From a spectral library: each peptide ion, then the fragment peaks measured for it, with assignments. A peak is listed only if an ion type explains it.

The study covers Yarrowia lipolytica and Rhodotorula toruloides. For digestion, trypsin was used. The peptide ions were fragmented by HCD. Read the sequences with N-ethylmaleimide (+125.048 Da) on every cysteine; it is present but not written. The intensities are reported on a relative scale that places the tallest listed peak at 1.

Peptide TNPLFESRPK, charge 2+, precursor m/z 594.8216
120.080:0.03 immonium F|129.102:0.01 y1-H2O|147.112:0.01 y1
183.149:0.12 PL-CO internal|188.103:0.03 a2|198.087:0.01 b2-H2O
199.071:0.02 b2-NH3|211.144:0.10 PL internal|216.097:0.22 b2
244.166:0.04 y2|249.123:0.01 FE-CO internal|277.118:0.01 FE internal
313.151:0.04 b3|358.212:0.02 PLF internal|382.209:0.01 y6++
398.241:0.04 a4|400.267:0.01 y3|409.208:0.03 b4-NH3
426.234:0.03 b4|438.750:0.02 y7++|478.272:0.02 y8-H2O++
487.278:1.00 y8++|520.252:0.01 FESR internal|535.784:0.02 y9-NH3++
544.298:0.05 y9++|585.816:0.03 p-H2O++|586.308:0.08 p-NH3++
598.324:0.01 y5-H2O|616.341:0.14 y5|730.388:0.02 PLFESR internal
763.409:0.50 y6|876.491:0.14 y7|945.474:0.03 b8
956.524:0.01 y8-NH3|973.545:0.53 y8
Probability: 99%

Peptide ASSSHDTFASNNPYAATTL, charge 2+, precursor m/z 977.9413
175.107:0.06 TT-CO internal|185.092:0.07 TT-H2O internal|203.101:0.17 TT internal
215.138:0.09 y2-H2O|233.126:0.15 PY-CO internal|233.149:0.28 y2
261.123:0.12 PY internal|316.187:0.10 y3-H2O|332.160:0.27 PYA internal
334.197:0.10 y3|387.222:0.06 y4-H2O|403.199:0.09 PYAA internal
458.253:0.06 y5-H2O|585.222:0.07 b6|610.251:0.33 b12++
658.779:0.22 b13++|686.276:0.10 b7|731.796:0.19 b14-NH3++
736.383:0.30 y7|740.309:0.27 b14++|766.826:0.08 b15-H2O++
767.315:0.26 b15-NH3++|775.825:0.34 b15++|802.831:0.15 b16-NH3++
811.343:0.30 b16++|833.339:0.31 b8|852.863:0.10 b17-H2O++
861.875:0.14 b17++|886.365:0.08 b9-H2O|903.387:0.20 b18-H2O++
904.379:0.31 b9|968.939:0.11 p-H2O++|973.411:0.07 b10-H2O
991.401:0.09 b10|1087.428:0.08 b11-H2O|1105.455:0.22 b11
1201.486:0.10 b12-H2O|1202.475:0.15 b12-NH3|1219.496:1.00 b12
1451.618:0.08 a14|1479.614:0.23 b14|1550.643:0.33 b15
1621.684:0.25 b16
Probability: 99%